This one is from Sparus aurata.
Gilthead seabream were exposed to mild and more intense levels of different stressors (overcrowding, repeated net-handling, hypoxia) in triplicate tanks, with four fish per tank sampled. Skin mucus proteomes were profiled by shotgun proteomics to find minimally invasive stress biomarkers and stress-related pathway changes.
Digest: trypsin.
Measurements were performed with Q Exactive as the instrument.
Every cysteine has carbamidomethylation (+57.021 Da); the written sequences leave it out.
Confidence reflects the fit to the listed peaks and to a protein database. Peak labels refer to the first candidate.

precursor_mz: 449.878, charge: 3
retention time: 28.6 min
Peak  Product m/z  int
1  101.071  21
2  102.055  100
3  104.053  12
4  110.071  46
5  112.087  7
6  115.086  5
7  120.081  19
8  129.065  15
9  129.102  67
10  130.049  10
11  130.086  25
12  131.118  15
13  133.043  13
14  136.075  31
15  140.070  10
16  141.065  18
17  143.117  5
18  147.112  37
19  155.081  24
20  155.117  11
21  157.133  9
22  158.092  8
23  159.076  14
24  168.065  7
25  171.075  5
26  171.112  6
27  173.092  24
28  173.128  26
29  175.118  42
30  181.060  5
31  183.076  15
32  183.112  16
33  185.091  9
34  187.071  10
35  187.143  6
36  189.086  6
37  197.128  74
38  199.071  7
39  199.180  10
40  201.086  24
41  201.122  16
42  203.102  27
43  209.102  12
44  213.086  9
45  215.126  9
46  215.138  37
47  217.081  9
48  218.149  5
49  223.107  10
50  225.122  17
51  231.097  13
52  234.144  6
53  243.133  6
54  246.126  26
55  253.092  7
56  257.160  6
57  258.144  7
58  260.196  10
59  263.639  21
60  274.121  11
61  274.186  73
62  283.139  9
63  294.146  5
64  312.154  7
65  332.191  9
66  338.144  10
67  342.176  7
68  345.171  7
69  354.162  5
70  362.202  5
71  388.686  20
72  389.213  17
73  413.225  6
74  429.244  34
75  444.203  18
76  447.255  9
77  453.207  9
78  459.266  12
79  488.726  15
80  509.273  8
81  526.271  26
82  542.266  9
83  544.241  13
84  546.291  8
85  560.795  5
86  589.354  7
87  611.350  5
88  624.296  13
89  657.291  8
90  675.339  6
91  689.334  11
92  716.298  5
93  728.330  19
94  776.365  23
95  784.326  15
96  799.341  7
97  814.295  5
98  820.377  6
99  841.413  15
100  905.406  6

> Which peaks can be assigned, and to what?
175.12 y1 | 274.19 y2 | 389.21 y3 | 526.27 y4 | 263.64 y4 2+ | 689.33 y5 | 345.17 y5 2+ | 776.37 y6 | 388.69 y6 2+ | 905.41 y7 | 453.21 y7 2+ | 488.73 y8 2+ | 243.13 b2 | 158.09 y1-NH3 | 257.16 y2-NH3 | 544.24 y9-H2O 2+ | 225.12 b2-H2O | 354.16 b3-H2O | 102.06 a1 | 215.14 a2 | 444.20 prec-NH3 3+ | 110.07 imm H | 112.09 imm R-NH3 | 136.08 imm Y

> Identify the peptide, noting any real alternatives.
ELEAESYHDVR - high